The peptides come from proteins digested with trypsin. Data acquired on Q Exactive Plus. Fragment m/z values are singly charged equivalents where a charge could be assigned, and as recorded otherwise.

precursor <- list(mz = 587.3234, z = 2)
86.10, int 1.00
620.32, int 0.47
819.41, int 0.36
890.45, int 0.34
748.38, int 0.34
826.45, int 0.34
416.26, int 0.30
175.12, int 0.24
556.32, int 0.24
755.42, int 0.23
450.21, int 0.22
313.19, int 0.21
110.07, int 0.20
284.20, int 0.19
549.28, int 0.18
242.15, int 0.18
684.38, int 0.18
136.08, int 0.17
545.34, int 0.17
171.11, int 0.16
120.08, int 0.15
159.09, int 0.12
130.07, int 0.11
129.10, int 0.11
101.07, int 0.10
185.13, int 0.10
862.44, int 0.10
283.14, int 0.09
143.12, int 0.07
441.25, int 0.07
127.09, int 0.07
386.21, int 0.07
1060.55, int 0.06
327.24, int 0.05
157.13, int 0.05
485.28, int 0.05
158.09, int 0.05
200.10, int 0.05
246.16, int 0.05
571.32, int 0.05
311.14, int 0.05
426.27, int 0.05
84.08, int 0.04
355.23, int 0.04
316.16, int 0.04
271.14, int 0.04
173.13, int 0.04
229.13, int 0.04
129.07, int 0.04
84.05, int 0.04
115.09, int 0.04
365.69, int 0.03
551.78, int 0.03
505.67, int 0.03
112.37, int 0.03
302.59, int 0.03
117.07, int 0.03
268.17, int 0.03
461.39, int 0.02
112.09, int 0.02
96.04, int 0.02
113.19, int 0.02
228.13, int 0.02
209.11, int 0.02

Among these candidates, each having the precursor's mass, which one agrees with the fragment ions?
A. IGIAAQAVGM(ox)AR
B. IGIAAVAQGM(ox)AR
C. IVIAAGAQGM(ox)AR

Chosen: A (IGIAAQAVGM(ox)AR).

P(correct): 99%
Ions assigned: {"immonium Q-NH3": 84.05, "immonium L/I": 86.10, "immonium Q": 101.07, "immonium R-NH3": 112.09, "a2": 143.12, "IA-CO internal": 157.13, "y1-NH3": 158.09, "b2": 171.11, "y1": 175.12, "IA internal": 185.13, "AQ internal": 200.10, "AVG internal": 228.13, "y2-NH3": 229.13, "GIA internal": 242.15, "y2": 246.16, "AAQ internal": 271.14, "b3": 284.20, "GIAA internal": 313.19, "a4": 327.24, "b4": 355.23, "y4-CH4SO": 386.21, "b5": 426.27, "y4": 450.21, "y5-CH4SO": 485.28, "y5": 549.28, "y6-CH4SO": 556.32, "y6": 620.32, "y7-CH4SO": 684.38, "y7": 748.38, "y8-CH4SO": 755.42, "y8": 819.41, "y9-CH4SO": 826.45, "y9": 890.45, "y11": 1060.55}